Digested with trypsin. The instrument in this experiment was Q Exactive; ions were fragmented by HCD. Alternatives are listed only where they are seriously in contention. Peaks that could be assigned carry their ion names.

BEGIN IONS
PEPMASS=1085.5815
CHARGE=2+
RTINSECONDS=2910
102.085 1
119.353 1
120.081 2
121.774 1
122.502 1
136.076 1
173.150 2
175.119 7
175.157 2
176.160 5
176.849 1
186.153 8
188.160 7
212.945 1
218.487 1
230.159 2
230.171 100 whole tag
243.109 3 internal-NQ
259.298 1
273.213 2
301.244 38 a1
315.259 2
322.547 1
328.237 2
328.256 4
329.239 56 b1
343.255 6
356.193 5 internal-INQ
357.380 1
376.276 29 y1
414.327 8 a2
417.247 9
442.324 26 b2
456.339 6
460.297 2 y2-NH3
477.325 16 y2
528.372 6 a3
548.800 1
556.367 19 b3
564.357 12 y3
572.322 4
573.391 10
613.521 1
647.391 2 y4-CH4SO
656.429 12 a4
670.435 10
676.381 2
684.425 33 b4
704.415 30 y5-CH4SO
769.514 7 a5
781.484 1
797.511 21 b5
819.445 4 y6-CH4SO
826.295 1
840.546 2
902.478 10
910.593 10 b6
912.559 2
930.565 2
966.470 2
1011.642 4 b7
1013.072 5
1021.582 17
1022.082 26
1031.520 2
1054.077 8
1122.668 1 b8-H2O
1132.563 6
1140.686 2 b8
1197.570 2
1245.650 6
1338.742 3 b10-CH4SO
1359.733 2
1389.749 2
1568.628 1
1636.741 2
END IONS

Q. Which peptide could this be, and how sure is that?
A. (+229.16)-VINQILTEM(+15.99)DGM(+15.99)STK(+229.16)
Confidence: near certain

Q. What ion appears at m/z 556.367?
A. The ion at m/z 556.367 is b3, corresponding to the first 3 residues (VIN), charge 1+.